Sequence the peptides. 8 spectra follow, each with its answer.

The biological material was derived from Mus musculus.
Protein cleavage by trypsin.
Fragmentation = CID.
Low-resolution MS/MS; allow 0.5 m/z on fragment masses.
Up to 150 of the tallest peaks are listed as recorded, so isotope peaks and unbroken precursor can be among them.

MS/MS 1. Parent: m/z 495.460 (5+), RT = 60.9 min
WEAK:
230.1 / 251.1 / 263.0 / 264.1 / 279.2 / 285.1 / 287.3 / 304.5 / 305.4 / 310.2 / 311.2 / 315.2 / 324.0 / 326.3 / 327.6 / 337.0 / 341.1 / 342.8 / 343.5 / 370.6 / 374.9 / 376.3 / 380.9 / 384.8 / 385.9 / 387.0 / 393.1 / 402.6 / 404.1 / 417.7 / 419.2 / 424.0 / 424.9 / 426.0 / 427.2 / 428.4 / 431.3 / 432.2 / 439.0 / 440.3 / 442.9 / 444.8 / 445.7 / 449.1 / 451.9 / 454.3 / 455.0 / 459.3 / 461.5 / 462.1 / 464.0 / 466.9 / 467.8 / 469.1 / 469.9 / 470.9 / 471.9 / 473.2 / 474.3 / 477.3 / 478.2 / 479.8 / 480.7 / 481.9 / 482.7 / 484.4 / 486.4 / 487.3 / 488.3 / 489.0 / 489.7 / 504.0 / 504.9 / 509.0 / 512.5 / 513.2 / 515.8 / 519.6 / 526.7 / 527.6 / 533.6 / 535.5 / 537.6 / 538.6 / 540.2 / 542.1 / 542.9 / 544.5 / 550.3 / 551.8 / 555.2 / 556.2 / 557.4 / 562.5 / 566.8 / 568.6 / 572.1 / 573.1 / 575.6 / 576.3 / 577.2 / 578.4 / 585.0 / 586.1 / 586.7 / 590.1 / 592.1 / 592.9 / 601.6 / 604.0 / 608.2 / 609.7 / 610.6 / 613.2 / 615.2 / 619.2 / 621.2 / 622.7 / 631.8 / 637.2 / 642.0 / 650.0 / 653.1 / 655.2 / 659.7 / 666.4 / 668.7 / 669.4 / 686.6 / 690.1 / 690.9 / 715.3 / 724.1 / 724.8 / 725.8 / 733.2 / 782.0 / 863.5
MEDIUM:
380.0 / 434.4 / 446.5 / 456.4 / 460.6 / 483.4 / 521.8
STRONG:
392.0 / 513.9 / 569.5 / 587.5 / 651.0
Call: (tmt)-HFHPLFEYFDYESRK(tmt) 0.99
Modifications: a TMT 6/10/11-plex tag on the N-terminus and a TMT 6/10/11-plex tag on K15
Source protein: Vacuolar protein sorting-associated protein 35 (Vps35, Q9EQH3)
Order not shown by the fragments: H1-L5, F6-E7, Y11-E12, S13-K15
Marked peaks: y3^2 310.2; b7^3 380.0; y7^3 392.0; b5^2 431.3; b8^3 434.4; y8^3 446.5; y5^2 456.4; b9^3 or y9-H2O^3 483.4; y6^2 513.9; b10^3 521.8; b7^2 569.5; y7^2 587.5; b8^2 651.0; b10^2 782.0

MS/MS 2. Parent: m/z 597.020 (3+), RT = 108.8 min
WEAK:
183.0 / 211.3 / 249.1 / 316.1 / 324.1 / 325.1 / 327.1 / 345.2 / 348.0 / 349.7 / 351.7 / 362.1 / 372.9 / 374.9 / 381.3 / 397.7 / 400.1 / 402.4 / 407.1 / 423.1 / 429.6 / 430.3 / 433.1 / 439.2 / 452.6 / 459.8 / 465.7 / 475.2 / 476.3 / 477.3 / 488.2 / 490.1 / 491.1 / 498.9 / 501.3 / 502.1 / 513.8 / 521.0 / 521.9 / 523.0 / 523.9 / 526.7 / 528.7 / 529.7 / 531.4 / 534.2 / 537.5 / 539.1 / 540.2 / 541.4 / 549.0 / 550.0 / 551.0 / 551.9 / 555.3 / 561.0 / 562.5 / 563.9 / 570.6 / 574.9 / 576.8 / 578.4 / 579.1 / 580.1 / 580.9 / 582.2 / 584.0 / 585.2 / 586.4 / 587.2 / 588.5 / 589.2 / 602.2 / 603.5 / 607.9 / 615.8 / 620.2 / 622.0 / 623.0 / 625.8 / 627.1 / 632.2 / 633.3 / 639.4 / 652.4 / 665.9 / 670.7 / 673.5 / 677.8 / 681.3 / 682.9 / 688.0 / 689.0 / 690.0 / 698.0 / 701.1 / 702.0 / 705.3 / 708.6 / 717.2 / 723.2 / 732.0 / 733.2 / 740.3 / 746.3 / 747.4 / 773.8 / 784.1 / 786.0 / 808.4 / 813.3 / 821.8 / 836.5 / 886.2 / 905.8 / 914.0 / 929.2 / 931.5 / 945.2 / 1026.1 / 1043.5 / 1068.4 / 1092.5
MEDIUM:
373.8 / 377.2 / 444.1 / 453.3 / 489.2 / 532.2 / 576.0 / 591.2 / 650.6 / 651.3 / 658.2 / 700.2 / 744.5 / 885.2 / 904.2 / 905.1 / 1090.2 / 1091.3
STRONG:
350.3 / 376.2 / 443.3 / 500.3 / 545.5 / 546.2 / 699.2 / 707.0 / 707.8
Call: (tmt)-ATTQLC(cam)WPLLK(tmt) 0.99
Modifications: a TMT 6/10/11-plex tag on the N-terminus, carbamidomethylation on C6 and a TMT 6/10/11-plex tag on K11
Source protein: Exportin-5 (Xpo5, Q924C1)
Order not shown by the fragments: A1-C6
Marked peaks: y4^2 350.3; a2 373.8; y1 376.2; y1 13C 377.2; y5^2 443.3; y2 489.2; y2 13C 490.1; b7^2 546.2; y3 602.2; b9^2 651.3; y4 699.2; y4 13C 700.2; b10^2 707.8; y10^2 or b5 744.5; y5 885.2; b6 904.2; b6 13C 905.1; b7 1090.2

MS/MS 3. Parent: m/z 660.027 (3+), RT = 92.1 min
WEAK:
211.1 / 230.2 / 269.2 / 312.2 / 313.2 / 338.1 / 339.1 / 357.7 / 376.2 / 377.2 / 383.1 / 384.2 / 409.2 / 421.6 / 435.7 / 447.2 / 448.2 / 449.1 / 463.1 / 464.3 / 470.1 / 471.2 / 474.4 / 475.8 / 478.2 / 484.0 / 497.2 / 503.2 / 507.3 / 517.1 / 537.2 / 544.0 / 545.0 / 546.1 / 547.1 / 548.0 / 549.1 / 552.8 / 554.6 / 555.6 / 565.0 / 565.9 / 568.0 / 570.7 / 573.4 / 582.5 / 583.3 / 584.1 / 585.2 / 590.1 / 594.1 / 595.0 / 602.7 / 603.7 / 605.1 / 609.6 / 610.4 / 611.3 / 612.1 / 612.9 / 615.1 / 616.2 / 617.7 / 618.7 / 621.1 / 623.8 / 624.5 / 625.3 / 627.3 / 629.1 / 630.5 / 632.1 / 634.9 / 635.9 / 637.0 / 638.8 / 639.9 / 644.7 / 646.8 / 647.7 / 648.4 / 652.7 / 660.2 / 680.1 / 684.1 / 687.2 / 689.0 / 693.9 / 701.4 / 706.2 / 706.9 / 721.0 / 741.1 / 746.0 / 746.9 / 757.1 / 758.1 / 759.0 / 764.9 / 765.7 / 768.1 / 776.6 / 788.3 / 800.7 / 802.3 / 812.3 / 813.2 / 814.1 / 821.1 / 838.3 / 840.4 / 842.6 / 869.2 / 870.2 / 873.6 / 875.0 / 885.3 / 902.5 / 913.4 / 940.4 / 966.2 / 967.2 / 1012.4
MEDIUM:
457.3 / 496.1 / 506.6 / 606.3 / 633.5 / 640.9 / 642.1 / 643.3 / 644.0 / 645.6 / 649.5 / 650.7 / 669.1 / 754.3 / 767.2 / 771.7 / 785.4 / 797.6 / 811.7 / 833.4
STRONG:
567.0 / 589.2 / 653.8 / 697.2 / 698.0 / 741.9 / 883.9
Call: (tmt)-QAWVQAVQASIASAYR 0.99
Modifications: a TMT 6/10/11-plex tag on the N-terminus
Source protein: Arf-GAP with coiled-coil, ANK repeat and PH domain-containing protein (Acap3, Q6NXL5)
Order not shown by the fragments: Q1-W3, V4-A6, Y15-R16
Marked peaks: y2 338.1; y3 409.2; b6^2 457.3; y4 496.1; y4 13C 497.2; b7^2 506.6; y5 567.0; y5 13C 568.0; b9^2 606.3; b3 615.1; b10-H2O^2 640.9; prec-H2O^3 653.8; y6 680.1; b11-H2O^2 or b4-NH3 697.2; b12^2 741.9; y7 767.2; y7 13C 768.1; b13^2 785.4; y8 838.3; b7 1012.4

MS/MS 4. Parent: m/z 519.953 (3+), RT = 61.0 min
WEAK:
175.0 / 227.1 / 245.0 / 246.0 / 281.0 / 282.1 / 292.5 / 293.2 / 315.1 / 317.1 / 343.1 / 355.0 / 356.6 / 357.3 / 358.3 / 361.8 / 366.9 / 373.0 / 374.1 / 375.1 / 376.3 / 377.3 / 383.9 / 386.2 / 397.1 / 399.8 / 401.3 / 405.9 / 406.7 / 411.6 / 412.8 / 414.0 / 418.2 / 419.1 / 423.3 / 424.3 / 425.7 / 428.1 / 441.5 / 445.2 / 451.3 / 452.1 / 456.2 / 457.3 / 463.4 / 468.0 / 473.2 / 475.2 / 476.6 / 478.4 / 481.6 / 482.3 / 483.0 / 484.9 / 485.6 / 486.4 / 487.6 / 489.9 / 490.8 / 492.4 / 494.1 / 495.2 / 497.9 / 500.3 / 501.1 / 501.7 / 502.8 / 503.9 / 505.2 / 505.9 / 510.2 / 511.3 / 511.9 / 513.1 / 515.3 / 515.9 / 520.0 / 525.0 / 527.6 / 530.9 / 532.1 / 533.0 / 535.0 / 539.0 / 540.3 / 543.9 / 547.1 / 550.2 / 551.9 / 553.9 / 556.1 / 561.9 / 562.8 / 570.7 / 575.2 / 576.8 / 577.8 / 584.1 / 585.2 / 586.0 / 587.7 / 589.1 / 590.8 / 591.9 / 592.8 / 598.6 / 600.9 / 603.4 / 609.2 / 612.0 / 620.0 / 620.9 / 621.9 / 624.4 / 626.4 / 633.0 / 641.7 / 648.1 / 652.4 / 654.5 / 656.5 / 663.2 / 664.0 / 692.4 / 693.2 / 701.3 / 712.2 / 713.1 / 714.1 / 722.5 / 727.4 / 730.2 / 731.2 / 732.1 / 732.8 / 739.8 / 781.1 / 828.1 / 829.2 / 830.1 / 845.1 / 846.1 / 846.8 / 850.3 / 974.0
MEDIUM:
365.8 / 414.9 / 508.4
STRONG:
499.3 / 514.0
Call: (tmt)-ILQEDPTNTAAR 0.90
Modifications: a TMT 6/10/11-plex tag on the N-terminus
Source protein: ER membrane protein complex subunit 2 (Emc2, Q9CRD2)
Order not shown by the fragments: I1-Q3, P6-R12
Marked peaks: y7^2 365.8; b5^2 or y8-NH3^2 414.9; y8^2 423.3; b3 584.1; b3 13C 585.2; y7 730.2; y7 13C 731.2

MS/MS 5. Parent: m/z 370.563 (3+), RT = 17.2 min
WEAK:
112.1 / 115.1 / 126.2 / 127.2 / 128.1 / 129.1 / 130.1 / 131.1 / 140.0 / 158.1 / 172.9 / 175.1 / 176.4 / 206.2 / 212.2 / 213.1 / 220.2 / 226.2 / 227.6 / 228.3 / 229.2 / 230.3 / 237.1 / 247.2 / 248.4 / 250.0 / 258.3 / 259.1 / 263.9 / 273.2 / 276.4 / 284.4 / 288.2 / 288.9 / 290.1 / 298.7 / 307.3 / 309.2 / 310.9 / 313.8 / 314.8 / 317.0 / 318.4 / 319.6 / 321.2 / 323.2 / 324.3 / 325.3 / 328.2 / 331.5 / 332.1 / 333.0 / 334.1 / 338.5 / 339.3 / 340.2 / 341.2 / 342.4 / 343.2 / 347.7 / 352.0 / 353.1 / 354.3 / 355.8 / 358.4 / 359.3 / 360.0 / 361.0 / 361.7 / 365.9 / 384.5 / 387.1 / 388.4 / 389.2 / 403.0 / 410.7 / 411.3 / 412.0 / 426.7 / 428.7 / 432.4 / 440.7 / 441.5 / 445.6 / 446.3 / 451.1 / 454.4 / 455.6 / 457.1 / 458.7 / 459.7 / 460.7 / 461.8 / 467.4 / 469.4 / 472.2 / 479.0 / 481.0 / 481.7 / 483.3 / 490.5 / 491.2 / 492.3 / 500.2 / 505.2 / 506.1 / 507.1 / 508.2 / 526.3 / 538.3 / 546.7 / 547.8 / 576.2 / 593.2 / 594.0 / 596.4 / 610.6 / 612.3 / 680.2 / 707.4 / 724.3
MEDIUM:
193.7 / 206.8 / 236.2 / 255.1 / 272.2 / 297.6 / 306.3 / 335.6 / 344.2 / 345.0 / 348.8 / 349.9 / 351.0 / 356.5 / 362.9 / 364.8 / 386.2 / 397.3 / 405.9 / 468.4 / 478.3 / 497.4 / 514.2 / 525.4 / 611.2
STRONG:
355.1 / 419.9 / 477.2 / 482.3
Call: (tmt)-RIPQNPR 0.99
Modifications: a TMT 6/10/11-plex tag on the N-terminus
Order not shown by the fragments: R1-I2, Q4-N5
Marked peaks: y1 175.1; b1^2 or y3^2 193.7; y2-NH3 255.1; y2 272.2; y5^2 306.3; b4^2 or y6^2 362.9; prec-H2O^3 364.8; y3 or b1 386.2; b5^2 419.9; b6^2 468.4; b2-NH3 482.3; b2-NH3 13C 483.3; y4 514.2; b3 596.4; y5 611.2; y5 13C 612.3

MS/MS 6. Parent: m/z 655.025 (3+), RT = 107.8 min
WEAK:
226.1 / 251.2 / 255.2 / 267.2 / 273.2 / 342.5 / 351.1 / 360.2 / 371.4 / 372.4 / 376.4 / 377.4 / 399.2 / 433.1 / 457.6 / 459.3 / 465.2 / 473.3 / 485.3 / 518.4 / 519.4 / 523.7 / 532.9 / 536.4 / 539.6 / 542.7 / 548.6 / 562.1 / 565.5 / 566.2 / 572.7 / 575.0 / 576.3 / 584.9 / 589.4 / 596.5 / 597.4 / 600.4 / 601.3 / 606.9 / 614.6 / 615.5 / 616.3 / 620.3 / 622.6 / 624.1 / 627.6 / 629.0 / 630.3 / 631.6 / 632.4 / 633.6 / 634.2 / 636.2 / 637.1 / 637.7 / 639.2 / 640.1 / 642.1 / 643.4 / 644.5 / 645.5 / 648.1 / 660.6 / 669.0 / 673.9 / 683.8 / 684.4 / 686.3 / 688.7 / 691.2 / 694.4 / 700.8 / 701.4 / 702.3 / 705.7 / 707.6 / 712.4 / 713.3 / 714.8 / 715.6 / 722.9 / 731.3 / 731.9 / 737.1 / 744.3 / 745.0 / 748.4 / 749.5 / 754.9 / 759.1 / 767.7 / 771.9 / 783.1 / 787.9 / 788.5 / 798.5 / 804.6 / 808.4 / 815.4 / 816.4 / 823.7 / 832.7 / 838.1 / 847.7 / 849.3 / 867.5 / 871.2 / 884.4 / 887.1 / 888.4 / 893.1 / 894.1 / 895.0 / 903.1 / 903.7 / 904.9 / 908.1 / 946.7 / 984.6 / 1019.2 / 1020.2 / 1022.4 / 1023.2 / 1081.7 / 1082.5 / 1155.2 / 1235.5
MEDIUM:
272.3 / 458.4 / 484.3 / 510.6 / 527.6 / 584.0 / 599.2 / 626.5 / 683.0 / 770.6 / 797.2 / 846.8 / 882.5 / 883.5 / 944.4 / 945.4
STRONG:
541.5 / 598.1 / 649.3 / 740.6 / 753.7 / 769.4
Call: (tmt)-LDWGNEHLGLDLVPR 0.99
Modifications: a TMT 6/10/11-plex tag on the N-terminus
Source protein: Dedicator of cytokinesis protein 3 (Dock3, Q8CIQ7)
Order not shown by the fragments: L1-D2, W3-N5, P14-R15
Marked peaks: y2 272.3; y3 371.4; y3 13C 372.4; b2 458.4; b2 13C 459.3; y4 484.3; y4 13C 485.3; y9^2 510.6; b7^2 541.5; b8^2 598.1; b9^2 626.5; prec-H2O^3 649.3; b10^2 683.0; y6 712.4; y6 13C 713.3; b11^2 740.6; y13^2 753.7; y7 769.4; y7 13C 770.6; b12^2 797.2; b5 815.4; b5 13C 816.4; b13^2 846.8; y8 882.5; y8 13C 883.5; b6 944.4; b6 13C 945.4

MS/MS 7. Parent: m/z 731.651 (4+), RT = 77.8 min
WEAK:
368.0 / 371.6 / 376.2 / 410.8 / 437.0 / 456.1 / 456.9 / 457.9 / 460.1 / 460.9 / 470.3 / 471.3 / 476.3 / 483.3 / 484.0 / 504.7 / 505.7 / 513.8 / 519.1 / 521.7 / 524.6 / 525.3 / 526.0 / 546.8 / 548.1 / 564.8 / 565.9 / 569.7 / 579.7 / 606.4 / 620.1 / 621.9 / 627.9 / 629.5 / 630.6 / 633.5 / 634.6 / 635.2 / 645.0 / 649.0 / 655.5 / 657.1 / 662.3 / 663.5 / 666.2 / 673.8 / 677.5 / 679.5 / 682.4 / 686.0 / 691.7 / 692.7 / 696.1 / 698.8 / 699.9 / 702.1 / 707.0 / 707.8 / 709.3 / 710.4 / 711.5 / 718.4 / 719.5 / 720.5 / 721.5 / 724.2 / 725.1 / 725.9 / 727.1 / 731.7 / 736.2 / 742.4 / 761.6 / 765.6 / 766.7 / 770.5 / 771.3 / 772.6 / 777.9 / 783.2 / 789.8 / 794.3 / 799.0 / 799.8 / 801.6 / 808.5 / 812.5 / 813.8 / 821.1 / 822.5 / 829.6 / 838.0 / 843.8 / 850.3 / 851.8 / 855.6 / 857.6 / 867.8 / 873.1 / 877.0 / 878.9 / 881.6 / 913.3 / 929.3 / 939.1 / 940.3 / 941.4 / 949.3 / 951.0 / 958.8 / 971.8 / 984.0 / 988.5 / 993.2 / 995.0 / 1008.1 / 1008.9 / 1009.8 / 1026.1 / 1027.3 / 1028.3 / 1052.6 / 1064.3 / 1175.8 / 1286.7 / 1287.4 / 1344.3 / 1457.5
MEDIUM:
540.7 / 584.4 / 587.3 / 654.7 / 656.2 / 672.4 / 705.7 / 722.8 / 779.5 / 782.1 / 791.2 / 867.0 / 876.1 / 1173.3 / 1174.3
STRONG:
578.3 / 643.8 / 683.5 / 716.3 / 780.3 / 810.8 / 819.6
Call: (tmt)-QVYDGFSFIGNTGPYEVSK(tmt)K(tmt) 0.99
Modifications: a TMT 6/10/11-plex tag on the N-terminus, a TMT 6/10/11-plex tag on K19 and a TMT 6/10/11-plex tag on K20
Source protein: Translin-associated protein X (Tsnax, Q9QZE7)
Order not shown by the fragments: Q1-F6, S7-F8, N11-T12, P14-K19
Marked peaks: y1 376.2; y11-H2O^3 540.7; y12^3 584.4; b8^2 587.3; b9^2 643.8; y7^2 654.7; b10^2 672.4; y8^2 683.5; b4-NH3 718.4; b12^2 780.3; y10-H2O^2 782.1; y10^2 791.2; b13^2 808.5; y11^2 819.6; y12-H2O^2 867.0; y12^2 876.1; y14^2 993.2; b8 1173.3

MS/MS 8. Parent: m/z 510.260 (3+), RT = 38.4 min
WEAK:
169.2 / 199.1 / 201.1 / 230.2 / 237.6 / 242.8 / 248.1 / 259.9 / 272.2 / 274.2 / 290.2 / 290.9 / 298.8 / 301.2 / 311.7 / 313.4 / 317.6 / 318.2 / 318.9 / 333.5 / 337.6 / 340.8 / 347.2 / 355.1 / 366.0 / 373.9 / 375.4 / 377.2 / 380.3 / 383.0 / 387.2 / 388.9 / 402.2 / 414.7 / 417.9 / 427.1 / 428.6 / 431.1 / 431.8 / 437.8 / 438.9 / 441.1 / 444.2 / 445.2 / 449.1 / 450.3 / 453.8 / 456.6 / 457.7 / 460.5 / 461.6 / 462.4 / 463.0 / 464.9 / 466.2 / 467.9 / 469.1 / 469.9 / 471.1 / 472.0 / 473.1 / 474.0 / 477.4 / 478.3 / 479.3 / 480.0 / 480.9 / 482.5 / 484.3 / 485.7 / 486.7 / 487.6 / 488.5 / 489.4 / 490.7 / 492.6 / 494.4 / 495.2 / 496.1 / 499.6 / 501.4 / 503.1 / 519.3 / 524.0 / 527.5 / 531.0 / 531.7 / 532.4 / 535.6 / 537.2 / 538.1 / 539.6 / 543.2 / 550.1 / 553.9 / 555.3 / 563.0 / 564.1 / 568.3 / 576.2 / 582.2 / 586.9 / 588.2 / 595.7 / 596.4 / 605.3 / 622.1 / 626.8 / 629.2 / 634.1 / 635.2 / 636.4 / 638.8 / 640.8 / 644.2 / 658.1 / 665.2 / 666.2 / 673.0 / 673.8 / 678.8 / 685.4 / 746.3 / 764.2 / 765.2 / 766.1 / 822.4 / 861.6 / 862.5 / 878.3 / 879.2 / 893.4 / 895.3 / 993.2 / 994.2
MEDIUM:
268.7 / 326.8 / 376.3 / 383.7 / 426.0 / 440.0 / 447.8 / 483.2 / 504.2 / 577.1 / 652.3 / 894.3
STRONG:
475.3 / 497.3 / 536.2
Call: (tmt)-NGGFC(cam)EVC(cam)K(tmt) 0.99
Modifications: a TMT 6/10/11-plex tag on the N-terminus, carbamidomethylation on C5, carbamidomethylation on C8 and a TMT 6/10/11-plex tag on K9
Source protein: Prosaposin (Psap, Q61207)
Order not shown by the fragments: N1-F4
Marked peaks: y2^2 268.7; y3^2 318.2; y1 376.3; y1 13C 377.2; b5^2 383.7; b3-H2O 440.0; b3-H2O 13C 441.1; b6^2 447.8; b7^2 497.3; prec-H2O^3 504.2; y2 536.2; y2 13C 537.2; b8^2 577.1; b4 605.3; y3 635.2; y3 13C 636.4; y4 764.2; b5 765.2; b5 13C 766.1; b6 894.3; b6 13C 895.3; b7 993.2; b7 13C 994.2